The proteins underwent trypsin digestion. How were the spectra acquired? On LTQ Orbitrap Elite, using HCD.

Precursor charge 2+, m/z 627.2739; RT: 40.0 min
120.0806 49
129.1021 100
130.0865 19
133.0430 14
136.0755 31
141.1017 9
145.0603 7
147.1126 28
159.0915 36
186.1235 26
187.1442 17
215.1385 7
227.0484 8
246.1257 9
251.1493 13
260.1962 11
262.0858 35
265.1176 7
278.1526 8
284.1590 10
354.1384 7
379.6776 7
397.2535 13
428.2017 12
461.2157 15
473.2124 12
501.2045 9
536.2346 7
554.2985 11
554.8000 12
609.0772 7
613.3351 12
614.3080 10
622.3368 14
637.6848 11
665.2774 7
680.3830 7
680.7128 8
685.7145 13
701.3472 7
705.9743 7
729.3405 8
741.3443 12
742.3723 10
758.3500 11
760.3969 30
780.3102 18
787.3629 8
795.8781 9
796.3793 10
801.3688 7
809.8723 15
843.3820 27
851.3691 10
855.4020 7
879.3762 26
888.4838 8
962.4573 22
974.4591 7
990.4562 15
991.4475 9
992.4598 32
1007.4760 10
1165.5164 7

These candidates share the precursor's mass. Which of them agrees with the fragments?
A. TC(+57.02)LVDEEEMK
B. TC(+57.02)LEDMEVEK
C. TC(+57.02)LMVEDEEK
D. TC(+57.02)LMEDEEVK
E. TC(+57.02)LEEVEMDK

A: TC(+57.02)LVDEEEMK. b and y ion matches: 8 for A, 4 for B, 4 for C, 4 for D and 4 for E.

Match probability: 0.99
Marked peaks:
147.1126,y1 +K
278.1526,y2 +M
536.2346,y4 +EE
665.2774,y5 +E
780.3102,y6 +D
879.3762,y7 +V
992.4598,y8 +L
262.0858,b2 +TC(+57.02)
129.1021,y1-H2O
130.0865,y1-NH3
974.4591,y8-H2O
133.0430,imm(C(cam))